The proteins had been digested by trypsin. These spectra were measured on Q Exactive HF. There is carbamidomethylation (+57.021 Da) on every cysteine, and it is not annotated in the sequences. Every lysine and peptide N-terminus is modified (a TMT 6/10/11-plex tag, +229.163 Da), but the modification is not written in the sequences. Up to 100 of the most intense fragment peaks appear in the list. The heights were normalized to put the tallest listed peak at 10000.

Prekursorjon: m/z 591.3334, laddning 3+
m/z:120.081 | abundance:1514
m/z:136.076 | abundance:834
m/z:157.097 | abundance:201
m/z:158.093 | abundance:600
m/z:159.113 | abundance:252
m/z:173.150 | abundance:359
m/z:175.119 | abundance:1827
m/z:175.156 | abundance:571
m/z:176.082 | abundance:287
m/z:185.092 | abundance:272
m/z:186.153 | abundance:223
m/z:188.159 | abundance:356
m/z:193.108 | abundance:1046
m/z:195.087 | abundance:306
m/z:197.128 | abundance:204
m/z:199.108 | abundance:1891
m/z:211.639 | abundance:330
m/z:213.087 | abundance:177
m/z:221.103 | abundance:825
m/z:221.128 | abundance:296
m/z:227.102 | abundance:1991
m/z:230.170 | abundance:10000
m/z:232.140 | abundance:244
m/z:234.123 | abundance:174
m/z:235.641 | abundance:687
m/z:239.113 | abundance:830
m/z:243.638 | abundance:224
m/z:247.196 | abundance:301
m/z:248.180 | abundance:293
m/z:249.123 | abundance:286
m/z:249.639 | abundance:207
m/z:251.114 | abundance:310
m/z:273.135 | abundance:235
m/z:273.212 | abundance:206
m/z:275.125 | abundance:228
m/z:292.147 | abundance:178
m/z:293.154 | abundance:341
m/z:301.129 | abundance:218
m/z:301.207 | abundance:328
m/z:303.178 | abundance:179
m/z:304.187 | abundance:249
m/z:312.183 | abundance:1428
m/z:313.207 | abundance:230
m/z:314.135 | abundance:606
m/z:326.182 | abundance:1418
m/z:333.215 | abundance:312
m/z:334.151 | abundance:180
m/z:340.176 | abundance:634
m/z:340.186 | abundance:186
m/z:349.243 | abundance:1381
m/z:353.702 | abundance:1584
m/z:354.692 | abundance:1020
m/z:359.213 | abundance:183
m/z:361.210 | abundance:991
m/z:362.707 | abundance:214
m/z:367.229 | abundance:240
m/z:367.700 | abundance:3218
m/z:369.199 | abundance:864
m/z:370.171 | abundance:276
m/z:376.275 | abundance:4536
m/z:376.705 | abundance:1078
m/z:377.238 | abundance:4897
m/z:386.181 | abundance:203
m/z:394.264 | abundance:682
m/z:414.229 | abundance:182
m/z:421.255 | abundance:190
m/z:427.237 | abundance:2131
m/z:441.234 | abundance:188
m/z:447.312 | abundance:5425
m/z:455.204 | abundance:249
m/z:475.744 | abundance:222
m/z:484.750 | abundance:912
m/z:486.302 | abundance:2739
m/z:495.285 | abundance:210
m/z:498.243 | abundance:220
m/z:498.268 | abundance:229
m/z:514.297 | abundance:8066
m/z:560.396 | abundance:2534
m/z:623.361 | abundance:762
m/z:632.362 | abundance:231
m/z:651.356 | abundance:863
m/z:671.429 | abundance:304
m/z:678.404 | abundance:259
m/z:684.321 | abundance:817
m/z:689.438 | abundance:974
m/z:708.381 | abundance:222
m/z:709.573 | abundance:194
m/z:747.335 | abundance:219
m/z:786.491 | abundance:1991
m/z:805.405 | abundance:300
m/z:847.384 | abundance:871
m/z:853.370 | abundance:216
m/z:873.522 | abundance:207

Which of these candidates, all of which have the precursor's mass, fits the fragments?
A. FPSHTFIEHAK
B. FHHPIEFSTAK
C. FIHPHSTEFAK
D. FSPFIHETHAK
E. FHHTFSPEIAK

Chosen: E (FHHTFSPEIAK). Series b and y, matched ions: 3 for A, 6 for B, 3 for C, 4 for D and 11 for E.

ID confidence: firm
Fragment matches: immonium F = 120.081; int. SP-CO = 157.097; int. SP = 185.092; int. PE-CO = 199.108; int. HT-H2O = 221.103; int. TF-CO = 221.128; int. PE = 227.102; tag ion = 230.170; int. HT = 239.113; int. TF = 249.123; int. HH = 275.125; int. SPE = 314.135; b(3)++ = 326.182; int. PEI = 340.186; a(1)+ = 349.243; b(4)-H2O++ = 367.700; y(1)+ = 376.275; b(4)++ = 376.705; b(1)+ = 377.238; int. HTF = 386.181; b(5)-H2O++ = 441.234; y(2)+ = 447.312; b(6)-H2O++ = 484.750; a(2)+ = 486.302; b(2)+ = 514.297; y(3)+ = 560.396; a(3)+ = 623.361; b(3)+ = 651.356; y(4)-H2O+ = 671.429; y(4)+ = 689.438; y(5)+ = 786.491; y(6)+ = 873.522
Looks chimeric with: MHSVGICGSDVHYWEHGR [z=4] - y(1)+ = 175.119; y(2)+ = 232.140; y(3)+ = 369.199; y(4)+ = 498.243; b(2)+ = 498.268; y(5)+ = 684.321; y(6)+ = 847.384